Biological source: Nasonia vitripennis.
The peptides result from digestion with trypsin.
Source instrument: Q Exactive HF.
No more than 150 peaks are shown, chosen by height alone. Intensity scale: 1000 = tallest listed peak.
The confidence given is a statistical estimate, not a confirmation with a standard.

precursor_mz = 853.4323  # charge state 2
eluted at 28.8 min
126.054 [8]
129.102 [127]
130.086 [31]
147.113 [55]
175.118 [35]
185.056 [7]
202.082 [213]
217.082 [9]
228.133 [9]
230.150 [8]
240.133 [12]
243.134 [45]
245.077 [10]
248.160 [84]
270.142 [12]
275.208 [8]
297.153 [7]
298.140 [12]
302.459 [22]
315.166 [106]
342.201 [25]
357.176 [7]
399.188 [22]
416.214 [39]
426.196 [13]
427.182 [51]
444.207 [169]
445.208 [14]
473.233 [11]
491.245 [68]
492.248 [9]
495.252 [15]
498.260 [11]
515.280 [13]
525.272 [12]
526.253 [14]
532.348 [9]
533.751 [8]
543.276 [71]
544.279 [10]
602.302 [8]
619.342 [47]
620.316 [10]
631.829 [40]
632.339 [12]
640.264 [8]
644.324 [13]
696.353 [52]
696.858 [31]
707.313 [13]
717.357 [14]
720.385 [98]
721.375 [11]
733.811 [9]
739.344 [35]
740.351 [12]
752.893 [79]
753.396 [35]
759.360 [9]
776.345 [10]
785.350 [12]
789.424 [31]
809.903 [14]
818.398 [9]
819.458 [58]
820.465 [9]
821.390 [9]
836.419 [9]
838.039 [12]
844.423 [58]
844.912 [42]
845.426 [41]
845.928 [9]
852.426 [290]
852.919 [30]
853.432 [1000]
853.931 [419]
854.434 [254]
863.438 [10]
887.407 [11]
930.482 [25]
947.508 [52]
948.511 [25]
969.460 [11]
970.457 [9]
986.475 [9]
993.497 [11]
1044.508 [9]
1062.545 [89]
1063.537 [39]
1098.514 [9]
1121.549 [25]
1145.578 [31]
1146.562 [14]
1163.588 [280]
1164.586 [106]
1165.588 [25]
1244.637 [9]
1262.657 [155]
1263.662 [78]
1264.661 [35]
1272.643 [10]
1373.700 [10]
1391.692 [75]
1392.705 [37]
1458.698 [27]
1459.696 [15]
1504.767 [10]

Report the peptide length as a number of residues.
It contains 16 residues.

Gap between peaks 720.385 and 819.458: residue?
The two peaks differ by 99.073; this matches valine (V), residue mass 99.068.

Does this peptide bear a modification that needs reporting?
No, none.

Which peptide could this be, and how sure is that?
- SNLEVTDQVTKGGETK - almost certain, 99%

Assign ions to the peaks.
853.432,parent(2+)
853.931,parent(2+) 13C
1163.588,y11
854.434,parent(2+) 13C2
202.082,b2
444.207,b4
1262.657,y12
129.102,y1-H2O
1164.586,y11 13C
315.166,b3
720.385,y7
1062.545,y10
248.160,y2
752.893,y14(2+)
1263.662,y12 13C
1391.692,y13
543.276,b5
491.245,y5
844.423,parent-H2O(2+)
819.458,y8
147.113,y1
947.508,y9
696.353,y13(2+)
427.182,b4-NH3
619.342,y6
243.134,int LE
844.912,parent-NH3(2+)
631.829,y12(2+)
416.214,y4-H2O
1392.705,y13 13C
753.396,y14(2+) 13C
1264.661,y12 13C2
696.858,y13(2+) 13C
130.086,y1-NH3
1145.578,y11-H2O
1458.698,b14
948.511,y9 13C
342.201,int LEV
930.482,y9-NH3
1165.588,y11 13C2
1459.696,b14 13C
1146.562,y11-NH3
526.253,b5-NH3
445.208,b4 13C
426.196,b4-H2O
515.280,a5
644.324,b6
298.140,b3-NH3
525.272,b5-H2O
969.460,b9-NH3
887.407,b8
473.233,y5-H2O
1373.700,y13-H2O
544.279,b5 13C
1504.767,y14
1272.643,b12
970.457,b9-NH3 13C
986.475,b9
820.465,y8 13C
228.133,int NL
1244.637,y12-H2O
759.360,b7
492.248,y5 13C
217.082,int TD
230.150,y2-H2O
357.176,int NLE
297.153,b3-H2O
185.056,b2-NH3

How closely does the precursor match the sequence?
Since the calculated m/z is 853.4338, the error works out to -1.7 ppm.

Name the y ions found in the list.
y1, y2, y5, y6, y7, y8, y9, y10, y11, y12, y13 and y14.